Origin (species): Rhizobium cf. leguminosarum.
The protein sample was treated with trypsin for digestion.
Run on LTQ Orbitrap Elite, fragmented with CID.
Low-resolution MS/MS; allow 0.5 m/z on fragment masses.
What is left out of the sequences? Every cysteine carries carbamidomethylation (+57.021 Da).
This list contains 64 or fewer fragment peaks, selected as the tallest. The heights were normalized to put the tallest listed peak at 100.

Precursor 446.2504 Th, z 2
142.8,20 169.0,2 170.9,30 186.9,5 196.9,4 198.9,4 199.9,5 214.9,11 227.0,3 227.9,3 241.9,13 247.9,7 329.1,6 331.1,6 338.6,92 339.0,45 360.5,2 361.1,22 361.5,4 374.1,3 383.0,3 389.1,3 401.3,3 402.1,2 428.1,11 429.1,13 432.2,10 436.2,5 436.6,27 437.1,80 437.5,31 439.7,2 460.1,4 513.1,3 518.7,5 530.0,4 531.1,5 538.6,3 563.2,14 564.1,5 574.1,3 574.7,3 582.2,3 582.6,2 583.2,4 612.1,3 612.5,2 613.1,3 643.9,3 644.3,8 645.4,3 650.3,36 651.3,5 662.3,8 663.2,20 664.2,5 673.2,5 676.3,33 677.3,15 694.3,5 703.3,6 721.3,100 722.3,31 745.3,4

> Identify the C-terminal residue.
Lysine, i.e. K.

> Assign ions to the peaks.
170.9: b2, 241.9: b3, 329.1: b4, 361.1: y3 or y7++, 432.2: y4, 437.1: prec-H2O++, 460.1: b5, 513.1: b6-H2O, 531.1: b6, 563.2: y5, 564.1: y5 13C, 644.3: b7, 645.4: b7 13C, 650.3: y6, 651.3: y6 13C, 703.3: y7-H2O, 721.3: y7, 722.3: y7 13C, 745.3: b8

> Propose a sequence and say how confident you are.
  GLASMAITK: 0.99

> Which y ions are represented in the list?
y4, y5, y6 and y7.

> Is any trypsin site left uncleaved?
No.